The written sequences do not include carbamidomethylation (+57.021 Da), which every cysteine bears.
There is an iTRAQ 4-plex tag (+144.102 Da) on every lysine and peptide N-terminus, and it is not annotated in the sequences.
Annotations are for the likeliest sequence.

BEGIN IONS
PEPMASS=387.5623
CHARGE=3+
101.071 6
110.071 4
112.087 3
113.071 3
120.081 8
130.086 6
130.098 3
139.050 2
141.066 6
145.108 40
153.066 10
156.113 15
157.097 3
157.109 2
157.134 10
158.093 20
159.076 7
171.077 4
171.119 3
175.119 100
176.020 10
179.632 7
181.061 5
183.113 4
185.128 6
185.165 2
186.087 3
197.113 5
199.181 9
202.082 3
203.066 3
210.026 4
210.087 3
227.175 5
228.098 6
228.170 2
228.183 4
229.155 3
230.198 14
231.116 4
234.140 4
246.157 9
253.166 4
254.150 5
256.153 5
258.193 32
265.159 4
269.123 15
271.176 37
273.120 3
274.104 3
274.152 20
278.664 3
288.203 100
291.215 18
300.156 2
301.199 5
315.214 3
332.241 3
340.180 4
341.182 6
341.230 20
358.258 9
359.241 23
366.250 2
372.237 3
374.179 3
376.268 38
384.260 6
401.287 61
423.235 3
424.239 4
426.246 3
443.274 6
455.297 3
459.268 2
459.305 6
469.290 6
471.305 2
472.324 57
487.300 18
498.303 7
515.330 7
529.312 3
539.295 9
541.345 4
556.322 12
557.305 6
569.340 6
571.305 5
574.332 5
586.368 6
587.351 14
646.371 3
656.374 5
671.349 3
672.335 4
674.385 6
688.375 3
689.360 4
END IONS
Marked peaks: 175.119 = y1 +R, 288.203 = y2 +L, 401.287 = y3 +I, 472.324 = y4 +A, 587.351 = y5 +N[Deamidated], 674.385 = y6 +S, 258.193 = b1 +I, 359.241 = b2 +T, 487.300 = b3 +Q, 574.332 = b4 +S, 689.360 = b5 +N[Deamidated], 157.109 = y1-H2O, 158.093 = y1-NH3, 271.176 = y2-NH3, 384.260 = y3-NH3, 455.297 = y4-NH3, 656.374 = y6-H2O, 341.230 = b2-H2O, 469.290 = b3-H2O, 556.322 = b4-H2O, 557.305 = b4-NH3, 671.349 = b5-H2O, 672.335 = b5-NH3, 230.198 = a1, 459.305 = a3, 157.134 = int(AI-CO), 185.128 = int(AI), 199.181 = int(IL-CO), 203.066 = int(SN[Deamidated]), 227.175 = int(IL), 274.104 = int(SN[Deamidated]A), 300.156 = int(N[Deamidated]AI), 101.071 = imm Q, 112.087 = imm R-NH3, 145.108 = intact tag
Sequences that fit:
- ITQSN[Deamidated]AILR | very strong, 99%
Elemental formula: C47[13C]3H89N14[15N]O16; Monoisotopic mass: 1159.6683 Da; Share of listed intensity explained: 63%; Bonds covered: 8 of 8; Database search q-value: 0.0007; Neutral mass: 1159.665 Da; Residues the ladder does not order: none

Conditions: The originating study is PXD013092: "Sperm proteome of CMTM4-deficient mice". Material from Mus musculus was analysed. Sample conditions: material: sperm; itraq mix: Cmtm4 knockout and wild type. Digestion of the proteins employed trypsin. Which instrument? Q Exactive.